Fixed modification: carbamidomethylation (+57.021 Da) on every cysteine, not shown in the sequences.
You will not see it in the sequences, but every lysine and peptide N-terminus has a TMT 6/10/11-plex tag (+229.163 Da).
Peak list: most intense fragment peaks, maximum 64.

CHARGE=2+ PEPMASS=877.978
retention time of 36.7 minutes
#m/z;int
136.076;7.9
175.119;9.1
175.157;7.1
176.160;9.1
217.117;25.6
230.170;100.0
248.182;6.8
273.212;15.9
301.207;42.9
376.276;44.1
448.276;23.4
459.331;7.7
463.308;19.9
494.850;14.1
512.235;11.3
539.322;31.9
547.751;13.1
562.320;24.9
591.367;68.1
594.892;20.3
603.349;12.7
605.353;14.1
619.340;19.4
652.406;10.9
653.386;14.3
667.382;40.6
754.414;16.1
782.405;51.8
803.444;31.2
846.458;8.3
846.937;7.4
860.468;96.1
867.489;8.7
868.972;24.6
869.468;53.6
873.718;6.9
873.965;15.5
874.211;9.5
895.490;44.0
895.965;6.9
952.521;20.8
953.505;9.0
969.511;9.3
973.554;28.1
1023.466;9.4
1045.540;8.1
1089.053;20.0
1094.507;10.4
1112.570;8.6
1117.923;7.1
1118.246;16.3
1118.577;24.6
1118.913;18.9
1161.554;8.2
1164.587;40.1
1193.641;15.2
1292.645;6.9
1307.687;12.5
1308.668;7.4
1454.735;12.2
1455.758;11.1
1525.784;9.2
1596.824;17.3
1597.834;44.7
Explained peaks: {"y1": 376.28, "y2": 463.31, "y3": 591.37, "y5": 803.44, "y6": 860.47, "y7": 973.55, "y9": 1193.64, "y10": 1307.69, "y11": 1454.74, "b1": 301.21, "b2": 448.28, "b3": 562.32, "b4": 619.34, "b5": 782.41, "b6": 895.49, "b7": 952.52, "b9": 1164.59, "b10": 1292.65, "a1": 273.21, "a5": 754.41, "a6": 867.49, "p-H2O(2+)": 868.97, "p-NH3(2+)": 869.47, "Y immonium": 136.08, "tag ion": 230.17}
Proposed peptides: {"AFNGYLGPDQSK": "99%"}
Mods: only the fixed ones
Molecular formula: C74[13C]8H125N17[15N]2O23
Calculated monoisotopic mass: 1753.9405 Da
Intensity explained: 60%
Bonds covered: 10 of 11
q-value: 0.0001

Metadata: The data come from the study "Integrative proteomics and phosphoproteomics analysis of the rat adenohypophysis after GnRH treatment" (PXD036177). Source organism: Rattus norvegicus. Conditions of this sample: material: adenohypophysis; multiplexed conditions: negative control and GnRH (gonadorelin) treated. The enzyme used for digestion was trypsin. Tandem mass spectra were obtained on Q Exactive HF by means of HCD fragmentation.